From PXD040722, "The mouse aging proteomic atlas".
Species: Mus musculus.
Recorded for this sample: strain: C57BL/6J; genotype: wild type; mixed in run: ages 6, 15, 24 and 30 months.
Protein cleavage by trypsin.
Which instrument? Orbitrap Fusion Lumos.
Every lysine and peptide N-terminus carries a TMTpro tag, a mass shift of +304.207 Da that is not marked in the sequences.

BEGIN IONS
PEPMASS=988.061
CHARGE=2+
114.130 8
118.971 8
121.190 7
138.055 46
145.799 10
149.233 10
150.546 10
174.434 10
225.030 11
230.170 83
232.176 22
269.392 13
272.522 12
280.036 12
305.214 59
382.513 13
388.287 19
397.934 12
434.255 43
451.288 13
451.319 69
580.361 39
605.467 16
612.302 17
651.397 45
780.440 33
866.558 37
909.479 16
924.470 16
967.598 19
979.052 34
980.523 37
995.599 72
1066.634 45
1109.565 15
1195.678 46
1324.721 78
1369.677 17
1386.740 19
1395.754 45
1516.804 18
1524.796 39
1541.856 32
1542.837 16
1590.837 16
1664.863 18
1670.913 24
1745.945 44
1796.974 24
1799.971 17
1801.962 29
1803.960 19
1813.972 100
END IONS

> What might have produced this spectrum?
EKEAEEAEK
ID confidence: 0.99

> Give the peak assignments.
y1	451.32
y2	580.36
y3	651.40
y4	780.44
y5	909.48
y6	980.52
y7	1109.57
y8	1541.86
b1	434.26
b2	866.56
b3	995.60
b4	1066.63
b5	1195.68
b6	1324.72
b7	1395.75
b8	1524.80
a3	967.60
precursor-H2O^2+	979.05
whole tag	305.21

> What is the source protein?
RWD domain-containing protein 1 (Rwdd1, Q9CQK7), residues 130 to 138.

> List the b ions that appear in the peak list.
b1, b2, b3, b4, b5, b6, b7 and b8.

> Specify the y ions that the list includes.
y1, y2, y3, y4, y5, y6, y7 and y8.

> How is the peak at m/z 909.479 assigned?
m/z 909.479: y5, the last 5 residues (EEAEK), charge 1+.